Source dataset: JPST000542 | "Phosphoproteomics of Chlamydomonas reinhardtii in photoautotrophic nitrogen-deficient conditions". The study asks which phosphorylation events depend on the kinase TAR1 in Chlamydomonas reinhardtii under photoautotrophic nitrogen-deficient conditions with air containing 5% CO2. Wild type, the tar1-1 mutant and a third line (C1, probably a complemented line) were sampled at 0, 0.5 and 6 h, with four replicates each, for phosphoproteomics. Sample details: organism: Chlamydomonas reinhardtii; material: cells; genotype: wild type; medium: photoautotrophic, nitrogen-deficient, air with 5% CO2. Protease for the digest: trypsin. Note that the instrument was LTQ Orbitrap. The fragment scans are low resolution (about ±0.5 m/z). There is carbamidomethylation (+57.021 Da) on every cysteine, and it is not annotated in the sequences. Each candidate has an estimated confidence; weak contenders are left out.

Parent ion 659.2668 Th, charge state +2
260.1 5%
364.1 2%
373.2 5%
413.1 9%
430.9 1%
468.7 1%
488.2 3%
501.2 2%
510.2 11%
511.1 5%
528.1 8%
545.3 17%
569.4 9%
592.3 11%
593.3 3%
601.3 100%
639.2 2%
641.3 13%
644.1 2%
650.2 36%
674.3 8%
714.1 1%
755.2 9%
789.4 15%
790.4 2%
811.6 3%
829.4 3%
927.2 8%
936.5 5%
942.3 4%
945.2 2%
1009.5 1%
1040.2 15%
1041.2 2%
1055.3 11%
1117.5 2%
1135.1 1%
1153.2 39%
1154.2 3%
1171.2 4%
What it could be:
1) EAT(ph)M(ox)DEGDLIK [0.99]
Modified residues: phosphorylation on T3 and oxidation on M4 | Backbone bonds with an ion: 9 of 10 | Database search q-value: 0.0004 | Residues the ladder does not order: E1-A2
Peak annotations: 260.1: y_2 +IK, 373.2: y_3 +L, 488.2: y_4 +D, 545.3: y_5 +G, 674.3: y_6 +E, 789.4: y_7 +D, 936.5: y_8 +M(ox), 1117.5: y_9 +T(ph), 644.1: b_5, 945.2: b_8 +EGD, 1171.2: b_10 +LI, 510.2: y_9-H3PO4++, 755.2: b_6-H2O, 927.2: b_8-H2O, 1040.2: b_9-H2O, 650.2: precursor-H2O++, 790.4: y_7 M+1, 1041.2: b_9-H2O M+1